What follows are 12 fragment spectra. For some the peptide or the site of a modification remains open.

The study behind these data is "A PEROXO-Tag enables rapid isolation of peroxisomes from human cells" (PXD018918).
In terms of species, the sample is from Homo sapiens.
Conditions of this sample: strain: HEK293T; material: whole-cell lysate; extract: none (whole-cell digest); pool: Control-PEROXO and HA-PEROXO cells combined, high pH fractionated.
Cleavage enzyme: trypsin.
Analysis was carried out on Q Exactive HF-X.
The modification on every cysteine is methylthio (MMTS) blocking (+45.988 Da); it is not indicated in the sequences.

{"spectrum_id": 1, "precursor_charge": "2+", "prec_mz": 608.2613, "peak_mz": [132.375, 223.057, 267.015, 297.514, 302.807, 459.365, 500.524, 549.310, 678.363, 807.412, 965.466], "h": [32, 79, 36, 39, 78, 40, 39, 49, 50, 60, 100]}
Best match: CTSAEEFVQR
Chance of being right: 0.90
Elemental formula: C49H78N14O18S2; Theoretical neutral mass: 1214.5060 Da; Taxon: Homo sapiens; Precursor neutral mass: 1214.508 Da
Interpreted peaks: 223.06 is a2, 549.31 is y4, 678.36 is y5, 807.41 is y6, 965.47 is y8

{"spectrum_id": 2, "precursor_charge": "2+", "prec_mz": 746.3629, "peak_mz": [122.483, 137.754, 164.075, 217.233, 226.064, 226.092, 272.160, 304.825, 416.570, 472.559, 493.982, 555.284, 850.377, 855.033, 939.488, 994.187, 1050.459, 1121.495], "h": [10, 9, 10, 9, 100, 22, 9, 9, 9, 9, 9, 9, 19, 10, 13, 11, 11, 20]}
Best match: SIAVAEAACPGITDK
Chance of being right: 0.90
Elemental formula: C62H106N16O22S2; Theoretical neutral mass: 1490.7109 Da; Taxon: Homo sapiens; Precursor neutral mass: 1490.711 Da
Interpreted peaks: 272.16 is b3, 850.38 is y8, 1050.46 is y10, 1121.50 is y11

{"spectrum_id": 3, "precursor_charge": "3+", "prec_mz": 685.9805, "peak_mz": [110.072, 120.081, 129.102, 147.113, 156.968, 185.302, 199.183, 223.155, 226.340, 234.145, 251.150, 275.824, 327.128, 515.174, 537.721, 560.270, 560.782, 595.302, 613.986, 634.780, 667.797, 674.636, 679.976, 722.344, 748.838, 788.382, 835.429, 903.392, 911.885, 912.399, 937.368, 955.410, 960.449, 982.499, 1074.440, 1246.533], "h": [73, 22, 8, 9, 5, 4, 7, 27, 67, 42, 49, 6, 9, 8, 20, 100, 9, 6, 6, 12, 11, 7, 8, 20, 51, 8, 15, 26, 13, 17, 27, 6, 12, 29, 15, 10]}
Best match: HLNEIDLFHCIDPNDSK
Chance of being right: 0.99
Elemental formula: C88H134N24O29S2; Theoretical neutral mass: 2054.9190 Da; Taxon: Homo sapiens; Precursor neutral mass: 2054.920 Da
Interpreted peaks: 110.07 is Imm-H, 120.08 is Imm-F, 129.10 is y1-H2O, 147.11 is y1, 223.16 is a2, 234.15 is y2, 251.15 is b2, 327.13 is internal-DPN, 515.17 is internal-HCID, 537.72 is y9^2+, 560.27 is y5, 634.78 is b10^2+, 667.80 is y11^2+, 679.98 is precursor-H2O^3+, 722.34 is b6, 748.84 is b12^2+, 788.38 is y7, 835.43 is b7, 903.39 is y15^2+, 937.37 is y8, 955.41 is b16^2+, 982.50 is b8, 1074.44 is y9

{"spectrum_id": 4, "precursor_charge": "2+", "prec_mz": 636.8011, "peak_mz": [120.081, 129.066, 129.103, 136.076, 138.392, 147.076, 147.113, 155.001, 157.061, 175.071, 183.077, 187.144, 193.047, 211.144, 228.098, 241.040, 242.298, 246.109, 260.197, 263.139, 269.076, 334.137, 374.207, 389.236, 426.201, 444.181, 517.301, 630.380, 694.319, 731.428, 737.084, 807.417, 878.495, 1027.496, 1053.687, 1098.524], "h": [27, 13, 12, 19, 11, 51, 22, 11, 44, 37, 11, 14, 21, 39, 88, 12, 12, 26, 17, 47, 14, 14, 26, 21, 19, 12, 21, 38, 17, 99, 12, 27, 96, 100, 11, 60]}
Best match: SSACFTLQELK
Chance of being right: 0.99
Elemental formula: C54H89N13O18S2; Theoretical neutral mass: 1271.5890 Da; Taxon: Homo sapiens; Precursor neutral mass: 1271.588 Da
Interpreted peaks: 120.08 is Imm-F, 129.10 is y1-H2O, 147.08 is a2, 147.11 is y1, 157.06 is b2-H2O, 175.07 is b2, 228.10 is b3-H2O, 246.11 is b3, 260.20 is y2, 389.24 is y3, 517.30 is y4, 630.38 is y5, 731.43 is y6, 878.50 is y7, 1027.50 is y8, 1098.52 is y9

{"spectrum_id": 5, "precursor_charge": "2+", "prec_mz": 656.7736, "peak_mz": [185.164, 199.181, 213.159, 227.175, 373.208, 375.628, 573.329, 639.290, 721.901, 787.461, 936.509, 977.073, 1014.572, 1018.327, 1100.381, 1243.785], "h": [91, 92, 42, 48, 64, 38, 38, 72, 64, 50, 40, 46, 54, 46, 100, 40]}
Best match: VISDCECVPQK
Chance of being right: 0.60
Not ruled out: anything else, probability 0.40
Precursor neutral mass: 1311.533 Da
Interpreted peaks: 185.16 is a2, 213.16 is b2, 1100.38 is y9

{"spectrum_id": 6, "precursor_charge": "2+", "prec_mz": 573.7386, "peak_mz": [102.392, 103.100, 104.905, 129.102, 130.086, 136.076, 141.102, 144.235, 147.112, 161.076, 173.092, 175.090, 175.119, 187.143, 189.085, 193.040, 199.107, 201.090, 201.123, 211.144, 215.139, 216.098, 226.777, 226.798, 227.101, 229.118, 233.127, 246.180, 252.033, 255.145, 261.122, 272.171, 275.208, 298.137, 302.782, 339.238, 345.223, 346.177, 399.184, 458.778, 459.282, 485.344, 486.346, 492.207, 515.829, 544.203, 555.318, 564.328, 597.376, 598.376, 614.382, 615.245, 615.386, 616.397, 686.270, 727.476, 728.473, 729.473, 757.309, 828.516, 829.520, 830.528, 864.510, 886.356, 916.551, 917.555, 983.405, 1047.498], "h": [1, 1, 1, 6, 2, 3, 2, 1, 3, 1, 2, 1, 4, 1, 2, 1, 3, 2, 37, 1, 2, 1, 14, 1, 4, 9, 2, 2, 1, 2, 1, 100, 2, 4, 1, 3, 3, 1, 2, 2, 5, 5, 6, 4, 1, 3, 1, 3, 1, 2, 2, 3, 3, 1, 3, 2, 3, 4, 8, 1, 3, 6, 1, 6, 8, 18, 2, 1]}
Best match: YPEAAACYGR
Chance of being right: 0.90
Elemental formula: C49H71N13O15S2; Theoretical neutral mass: 1145.4634 Da; Taxon: Homo sapiens; Precursor neutral mass: 1145.463 Da
Interpreted peaks: 136.08 is Imm-Y, 175.12 is y1, 233.13 is a2, 261.12 is b2, 492.21 is y9^2+, 544.20 is y4, 615.25 is y5, 686.27 is y6, 757.31 is y7, 886.36 is y8, 983.41 is y9

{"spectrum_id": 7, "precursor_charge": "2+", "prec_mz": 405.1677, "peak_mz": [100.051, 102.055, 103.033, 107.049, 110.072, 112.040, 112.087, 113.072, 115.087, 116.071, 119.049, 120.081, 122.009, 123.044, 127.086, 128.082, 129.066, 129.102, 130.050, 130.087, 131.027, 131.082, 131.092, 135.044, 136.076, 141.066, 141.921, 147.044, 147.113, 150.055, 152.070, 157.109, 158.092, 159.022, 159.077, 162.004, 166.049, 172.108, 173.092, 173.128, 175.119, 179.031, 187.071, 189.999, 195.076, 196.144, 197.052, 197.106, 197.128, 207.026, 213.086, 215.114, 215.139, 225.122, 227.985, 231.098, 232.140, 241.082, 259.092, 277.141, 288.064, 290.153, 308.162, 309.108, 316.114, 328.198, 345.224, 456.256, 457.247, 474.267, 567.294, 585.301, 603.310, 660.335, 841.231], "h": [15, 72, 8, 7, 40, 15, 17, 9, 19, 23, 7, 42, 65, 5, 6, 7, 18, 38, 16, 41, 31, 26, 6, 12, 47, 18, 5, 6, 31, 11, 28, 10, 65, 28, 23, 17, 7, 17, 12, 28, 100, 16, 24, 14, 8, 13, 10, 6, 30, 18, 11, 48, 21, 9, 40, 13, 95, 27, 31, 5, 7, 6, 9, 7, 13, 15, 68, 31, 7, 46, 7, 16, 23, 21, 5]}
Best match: CGEELGR
Chance of being right: 0.99
Elemental formula: C30H52N10O12S2; Theoretical neutral mass: 808.3208 Da; Taxon: Homo sapiens; Precursor neutral mass: 808.321 Da
Interpreted peaks: 102.06 is Imm-E, 112.09 is Imm-R-NH3, 122.01 is a1, 157.11 is y1-H2O, 158.09 is y1-NH3, 175.12 is y1, 179.03 is a2, 207.03 is b2, 215.11 is y2-NH3, 232.14 is y2, 316.11 is internal-GEE, 328.20 is y3-NH3, 345.22 is y3, 456.26 is y4-H2O, 474.27 is y4, 585.30 is y5-H2O, 603.31 is y5, 660.34 is y6

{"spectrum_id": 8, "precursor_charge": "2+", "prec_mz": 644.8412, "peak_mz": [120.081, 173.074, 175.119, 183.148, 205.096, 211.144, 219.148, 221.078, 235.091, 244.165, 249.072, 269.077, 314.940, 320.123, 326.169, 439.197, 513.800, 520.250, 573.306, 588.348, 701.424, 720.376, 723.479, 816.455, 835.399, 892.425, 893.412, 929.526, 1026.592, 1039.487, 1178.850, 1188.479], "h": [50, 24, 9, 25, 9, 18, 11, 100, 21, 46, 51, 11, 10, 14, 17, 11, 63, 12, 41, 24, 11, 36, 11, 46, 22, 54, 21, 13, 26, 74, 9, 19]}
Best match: ICPIDITLAQR
Chance of being right: 0.99
Elemental formula: C55H97N15O16S2; Theoretical neutral mass: 1287.6679 Da; Taxon: Homo sapiens; Precursor neutral mass: 1287.668 Da
Interpreted peaks: 175.12 is y1, 235.09 is a2, 326.17 is internal-PID, 513.80 is y9^2+, 588.35 is y5, 701.42 is y6, 816.46 is y7, 929.53 is y8, 1026.59 is y9

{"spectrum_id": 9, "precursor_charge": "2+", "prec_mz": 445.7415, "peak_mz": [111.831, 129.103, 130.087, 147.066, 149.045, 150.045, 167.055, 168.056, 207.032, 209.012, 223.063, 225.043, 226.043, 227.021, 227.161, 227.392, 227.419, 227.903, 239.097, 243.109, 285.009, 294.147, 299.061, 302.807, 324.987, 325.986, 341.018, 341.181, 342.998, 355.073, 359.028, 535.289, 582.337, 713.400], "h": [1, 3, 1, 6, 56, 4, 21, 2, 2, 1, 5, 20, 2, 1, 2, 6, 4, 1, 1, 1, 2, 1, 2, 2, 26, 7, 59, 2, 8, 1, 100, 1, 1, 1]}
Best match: INQIQM[Oxidation]K
Chance of being right: 0.90
Elemental formula: C37H67N11O12S; Theoretical neutral mass: 889.4691 Da; Precursor neutral mass: 889.468 Da
Interpreted peaks: 129.10 is y1-H2O, 130.09 is y1-NH3, 294.15 is y2, 535.29 is y4

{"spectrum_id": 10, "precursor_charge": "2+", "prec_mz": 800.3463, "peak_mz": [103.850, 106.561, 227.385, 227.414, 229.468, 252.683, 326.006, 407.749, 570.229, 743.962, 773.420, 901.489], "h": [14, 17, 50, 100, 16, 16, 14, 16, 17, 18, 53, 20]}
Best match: ACDESFQPLGDIMK
Chance of being right: 0.60
Not ruled out: anything else, probability 0.40
Precursor neutral mass: 1598.678 Da
Interpreted peaks: 773.42 is y7, 901.49 is y8

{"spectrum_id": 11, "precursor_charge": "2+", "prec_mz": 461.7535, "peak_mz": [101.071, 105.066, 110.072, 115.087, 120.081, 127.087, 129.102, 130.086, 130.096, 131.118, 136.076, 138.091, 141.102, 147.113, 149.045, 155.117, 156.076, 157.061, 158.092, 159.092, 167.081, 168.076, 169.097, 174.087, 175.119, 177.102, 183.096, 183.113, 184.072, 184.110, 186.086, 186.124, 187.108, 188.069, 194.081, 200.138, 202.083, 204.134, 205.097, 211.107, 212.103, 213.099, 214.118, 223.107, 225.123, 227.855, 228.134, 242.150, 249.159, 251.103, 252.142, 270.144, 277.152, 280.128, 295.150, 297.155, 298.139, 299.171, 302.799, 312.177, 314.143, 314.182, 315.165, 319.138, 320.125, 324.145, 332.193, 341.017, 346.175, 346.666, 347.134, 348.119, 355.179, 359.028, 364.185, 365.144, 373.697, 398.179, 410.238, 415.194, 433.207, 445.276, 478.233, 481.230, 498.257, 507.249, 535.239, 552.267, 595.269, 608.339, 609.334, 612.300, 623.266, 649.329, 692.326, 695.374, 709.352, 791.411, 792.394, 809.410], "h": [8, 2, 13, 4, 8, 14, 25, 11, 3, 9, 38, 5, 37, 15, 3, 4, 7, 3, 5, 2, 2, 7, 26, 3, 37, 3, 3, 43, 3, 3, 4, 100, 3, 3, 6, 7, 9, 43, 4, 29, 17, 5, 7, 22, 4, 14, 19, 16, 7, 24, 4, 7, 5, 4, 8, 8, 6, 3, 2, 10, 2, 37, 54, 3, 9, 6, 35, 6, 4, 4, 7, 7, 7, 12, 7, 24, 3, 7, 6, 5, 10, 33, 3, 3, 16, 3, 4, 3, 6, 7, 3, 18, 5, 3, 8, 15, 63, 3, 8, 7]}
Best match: LNSYIQGK
Chance of being right: 0.99
Elemental formula: C41H67N11O13; Theoretical neutral mass: 921.4920 Da; Taxon: Homo sapiens; Precursor neutral mass: 921.492 Da
Interpreted peaks: 101.07 is Imm-Q, 129.10 is y1-H2O, 130.09 is y1-NH3, 136.08 is Imm-Y, 147.11 is y1, 186.12 is y2-H2O, 187.11 is y2-NH3, 200.14 is a2, 204.13 is y2, 211.11 is b2-NH3, 228.13 is b2, 297.16 is b3-H2O, 298.14 is b3-NH3, 299.17 is internal-IQG, 314.18 is y3-H2O, 315.17 is b3, 332.19 is y3, 346.18 is internal-SYI-H2O, 347.13 is internal-NSY-H2O, 364.19 is internal-SYI, 365.14 is internal-NSY, 445.28 is y4, 478.23 is b4, 608.34 is y5, 695.37 is y6, 791.41 is y7-H2O, 792.39 is y7-NH3, 809.41 is y7

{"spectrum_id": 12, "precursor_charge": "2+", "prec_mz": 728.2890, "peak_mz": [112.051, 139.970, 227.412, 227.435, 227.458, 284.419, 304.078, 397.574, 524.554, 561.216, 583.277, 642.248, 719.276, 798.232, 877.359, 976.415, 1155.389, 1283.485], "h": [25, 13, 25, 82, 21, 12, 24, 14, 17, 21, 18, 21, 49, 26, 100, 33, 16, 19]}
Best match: ATCGTVGDDNEEAK
Chance of being right: 0.60
Not ruled out: anything else, probability 0.40
Precursor neutral mass: 1454.563 Da
Interpreted peaks: 304.08 is b3-H2O, 561.22 is b6-H2O, 642.25 is y12^2+, 719.28 is precursor-H2O^2+, 877.36 is y8, 976.42 is y9, 1283.49 is y12